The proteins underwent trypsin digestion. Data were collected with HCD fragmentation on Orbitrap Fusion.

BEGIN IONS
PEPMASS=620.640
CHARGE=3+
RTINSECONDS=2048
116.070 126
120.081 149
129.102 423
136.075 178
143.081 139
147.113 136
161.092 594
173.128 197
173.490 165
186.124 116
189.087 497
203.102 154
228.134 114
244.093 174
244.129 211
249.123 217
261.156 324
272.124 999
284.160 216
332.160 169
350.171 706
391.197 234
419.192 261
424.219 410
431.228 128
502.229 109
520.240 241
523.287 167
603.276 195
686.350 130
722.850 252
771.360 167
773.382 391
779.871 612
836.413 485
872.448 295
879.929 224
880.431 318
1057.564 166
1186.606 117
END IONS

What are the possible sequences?
#1 TSLNEEEGKVSYVYNK (confident, 99%)

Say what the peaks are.
147.113 is y1, 261.156 is y2, 424.219 is y3, 523.287 is y4, 686.350 is y5, 773.382 is y6, 872.448 is y7, 1057.564 is y9, 1186.606 is y10, 722.850 is y12(2+), 779.871 is y13(2+), 836.413 is y14(2+), 879.929 is y15(2+), 189.087 is b2, 129.102 is y1-H2O, 244.129 is y2-NH3, 771.360 is y13-NH3(2+), 284.160 is b3-H2O, 161.092 is a2, 186.124 is GK internal, 228.134 is LN internal, 244.093 is NE internal, 332.160 is VSY-H2O internal, 350.171 is VSY internal, 136.075 is imm Y, 880.431 is y15(2+)+i

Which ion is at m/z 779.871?
That's y13(2+) at m/z 779.871, in other words the last 13 residues (NEEEGKVSYVYNK), charge 2+.